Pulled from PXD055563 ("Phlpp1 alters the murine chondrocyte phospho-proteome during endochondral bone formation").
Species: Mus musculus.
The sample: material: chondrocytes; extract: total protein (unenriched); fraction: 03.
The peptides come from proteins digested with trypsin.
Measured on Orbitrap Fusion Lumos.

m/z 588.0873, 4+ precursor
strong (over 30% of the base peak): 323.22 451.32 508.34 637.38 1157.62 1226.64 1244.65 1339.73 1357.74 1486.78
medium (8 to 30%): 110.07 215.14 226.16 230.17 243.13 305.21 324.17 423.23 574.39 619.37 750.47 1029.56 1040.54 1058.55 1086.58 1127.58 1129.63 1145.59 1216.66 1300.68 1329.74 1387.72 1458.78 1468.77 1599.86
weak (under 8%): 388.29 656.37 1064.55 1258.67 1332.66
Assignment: [TMTpro]-VSHVSTGGGASLELLEGK[TMTpro] [0.99]
Elemental formula: C90[13C]14H175N23[15N]4O33
Calculated mass: 2348.3197 Da
Intensity explained: 80%
Bonds covered: 10 of 17
Observed mass: 2348.320 Da
Interpreted peaks: imm. H (110.07) | int. LE-CO (215.14) | y1^2 (226.16) | int. LE (243.13) | intact tag (305.21) | int. SHV (324.17) | y1 (451.32) | y2 (508.34) | y3-H2O (619.37) | y3 (637.38) | y4 (750.47) | b8 (1029.56) | b9 (1086.58) | a10 (1129.63) | b10 (1157.62) | a11 (1216.66) | b11-H2O (1226.64) | b11 (1244.65) | a12 (1329.74) | b12-H2O (1339.73) | b12 (1357.74) | a13 (1458.78) | b13-H2O (1468.77) | b13 (1486.78) | b14 (1599.86)